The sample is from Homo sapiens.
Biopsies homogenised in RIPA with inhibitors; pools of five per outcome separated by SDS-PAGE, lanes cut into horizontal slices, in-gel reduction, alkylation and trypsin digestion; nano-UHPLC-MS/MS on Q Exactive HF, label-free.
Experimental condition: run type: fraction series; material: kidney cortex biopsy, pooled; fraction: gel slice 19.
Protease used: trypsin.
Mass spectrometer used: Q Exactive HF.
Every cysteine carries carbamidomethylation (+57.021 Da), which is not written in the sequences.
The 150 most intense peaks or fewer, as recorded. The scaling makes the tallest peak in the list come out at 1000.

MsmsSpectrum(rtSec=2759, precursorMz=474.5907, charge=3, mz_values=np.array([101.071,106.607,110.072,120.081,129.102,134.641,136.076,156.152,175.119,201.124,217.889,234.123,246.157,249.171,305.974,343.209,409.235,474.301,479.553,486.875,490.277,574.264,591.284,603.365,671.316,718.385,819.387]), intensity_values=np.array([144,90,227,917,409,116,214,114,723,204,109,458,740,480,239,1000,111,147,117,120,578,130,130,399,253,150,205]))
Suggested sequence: KNYGQLDIFPAR
Reliability: 99%
PTMs: none | Precursor mass error: +2.8 ppm | Intensity explained: 63% | Measured neutral mass: 1420.750 Da
Identified fragments: 101.071 is immonium Q, 120.081 is immonium F, 136.076 is immonium Y, 175.119 is y(1), 246.157 is y(2), 343.209 is y(3), 490.277 is y(4), 574.264 is b(5)-17, 591.284 is b(5), 603.365 is y(5), 718.385 is y(6), 819.387 is b(7)